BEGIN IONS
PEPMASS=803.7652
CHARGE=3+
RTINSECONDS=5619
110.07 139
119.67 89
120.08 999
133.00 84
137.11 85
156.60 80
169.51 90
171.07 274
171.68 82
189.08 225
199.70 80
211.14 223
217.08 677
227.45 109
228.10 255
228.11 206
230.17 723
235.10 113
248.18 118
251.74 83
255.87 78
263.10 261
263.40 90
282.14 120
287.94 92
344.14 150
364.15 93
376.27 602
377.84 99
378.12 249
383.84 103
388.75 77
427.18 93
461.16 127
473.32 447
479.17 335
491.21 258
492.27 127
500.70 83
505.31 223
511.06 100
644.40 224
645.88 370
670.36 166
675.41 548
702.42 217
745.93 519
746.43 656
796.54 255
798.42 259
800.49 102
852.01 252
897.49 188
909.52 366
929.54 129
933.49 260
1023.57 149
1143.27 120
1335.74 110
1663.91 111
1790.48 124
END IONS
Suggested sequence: TDFDLDIISLK(tmt)EDGLEK(tmt) [99%]
Mods: a TMT 6/10/11-plex tag on K11 and a TMT 6/10/11-plex tag on K17; Chemical formula: C102[13C]8H179N21[15N]2O36; Precursor error: -14.7 ppm; From protein: Glutamate receptor ionotropic, kainate 3 (Grik3, B1AS29); Taxon: Mus musculus
Peaks accounted for:
- 120.08: imm. F
- 189.08: a2+
- 217.08: b2+
- 230.17: cleaved tag
- 344.14: internal DLD
- 364.15: b3+
- 376.27: y1+
- 378.12: internal DFD
- 461.16: b4-H2O+
- 479.17: b4+
- 491.21: internal DFDL
- 505.31: y2+
- 675.41: y4+
- 852.01: y11++
- 909.52: y12++
- 1023.57: y14++

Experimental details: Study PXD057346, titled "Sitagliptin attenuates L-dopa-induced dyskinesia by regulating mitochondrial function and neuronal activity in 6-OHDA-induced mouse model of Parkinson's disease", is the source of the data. Taxonomy: Mus musculus. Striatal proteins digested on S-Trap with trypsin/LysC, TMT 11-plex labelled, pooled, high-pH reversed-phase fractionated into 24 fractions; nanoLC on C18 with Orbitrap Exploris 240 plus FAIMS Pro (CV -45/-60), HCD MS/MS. The digestion used trypsin. Fragmentation was carried out by HCD, with Orbitrap Exploris 240 as the instrument.